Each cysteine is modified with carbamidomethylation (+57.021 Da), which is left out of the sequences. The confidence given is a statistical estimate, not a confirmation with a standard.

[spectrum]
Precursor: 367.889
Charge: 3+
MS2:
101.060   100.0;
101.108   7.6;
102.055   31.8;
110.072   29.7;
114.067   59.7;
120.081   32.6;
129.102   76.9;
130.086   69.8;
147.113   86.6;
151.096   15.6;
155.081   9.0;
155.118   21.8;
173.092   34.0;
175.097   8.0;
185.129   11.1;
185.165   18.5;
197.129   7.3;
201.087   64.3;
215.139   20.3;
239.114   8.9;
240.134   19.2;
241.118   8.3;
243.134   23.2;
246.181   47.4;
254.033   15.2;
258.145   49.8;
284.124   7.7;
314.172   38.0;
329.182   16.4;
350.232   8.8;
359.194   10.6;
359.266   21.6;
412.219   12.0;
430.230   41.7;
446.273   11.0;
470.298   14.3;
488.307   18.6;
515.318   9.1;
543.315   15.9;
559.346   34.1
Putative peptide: KQ(deam)TALAELVK
Estimated confidence: high, 99%
Other possibilities: none
Modifications: deamidation on Q2; Elemental formula: C49H88N12O16; Theoretical neutral mass: 1100.6441 Da; Explained intensity: 68%; Backbone bonds with an ion: 8 of 9; Protein: Albumin (Alb, P02770); Protein's organism: Rattus norvegicus; Precursor neutral mass: 1100.645 Da
Identified fragments:
  147.113 y1
  246.181 y2
  359.266 y3
  488.307 y4
  559.346 y5
  258.145 b2
  359.194 b3
  430.230 b4
  543.315 b5
  129.102 y1-H2O
  130.086 y1-NH3
  470.298 y4-H2O
  240.134 b2-H2O
  241.118 b2-NH3
  412.219 b4-H2O
  101.108 a1
  515.318 a5
  155.081 int(TA-H2O)
  173.092 int(TA)
  185.129 int(AL)
  201.087 int(AE)
  215.139 int(EL-CO)
  243.134 int(EL)
  314.172 int(LAE)
  102.055 E immonium

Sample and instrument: The sample under study is from Rattus norvegicus. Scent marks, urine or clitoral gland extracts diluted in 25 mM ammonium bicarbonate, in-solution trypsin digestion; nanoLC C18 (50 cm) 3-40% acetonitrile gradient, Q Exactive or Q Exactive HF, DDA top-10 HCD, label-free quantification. Conditions of this sample: method: nanoLC-MS/MS, data-dependent acquisition, label-free. The peptides result from digestion with trypsin.